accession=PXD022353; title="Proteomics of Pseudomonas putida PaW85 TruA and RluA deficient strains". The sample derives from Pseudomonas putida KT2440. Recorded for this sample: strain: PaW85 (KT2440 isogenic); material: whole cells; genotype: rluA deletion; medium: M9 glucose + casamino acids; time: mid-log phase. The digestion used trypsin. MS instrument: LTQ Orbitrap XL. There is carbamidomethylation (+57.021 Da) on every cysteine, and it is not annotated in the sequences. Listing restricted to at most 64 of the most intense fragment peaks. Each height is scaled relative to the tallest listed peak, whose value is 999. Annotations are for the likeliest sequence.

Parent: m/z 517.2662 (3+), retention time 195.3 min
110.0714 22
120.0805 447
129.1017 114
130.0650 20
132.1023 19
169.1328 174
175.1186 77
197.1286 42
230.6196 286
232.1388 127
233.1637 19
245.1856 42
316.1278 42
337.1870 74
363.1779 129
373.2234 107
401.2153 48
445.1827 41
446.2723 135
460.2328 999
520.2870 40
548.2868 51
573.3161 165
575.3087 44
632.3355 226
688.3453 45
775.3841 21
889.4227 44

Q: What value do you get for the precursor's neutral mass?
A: Using (m/z − 1.00728) × 3, the mass is 1548.777 Da.

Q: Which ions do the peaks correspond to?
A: 175.1186 y1 +R | 232.1388 y2 +G | 363.1779 y3 +M | 460.2328 y4 +P | 230.6196 y4++ | 573.3161 y5 +L | 688.3453 y6 +D | 775.3841 y7 +S | 889.4227 y8 +N | 401.2153 b4 | 548.2868 b5 +F | 373.2234 a4 | 520.2870 a5 | 169.1328 int(PV-CO) | 197.1286 int(PV) | 120.0805 imm(F)

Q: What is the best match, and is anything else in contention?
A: FGPVFLNSDLPMGR [confident, 99%]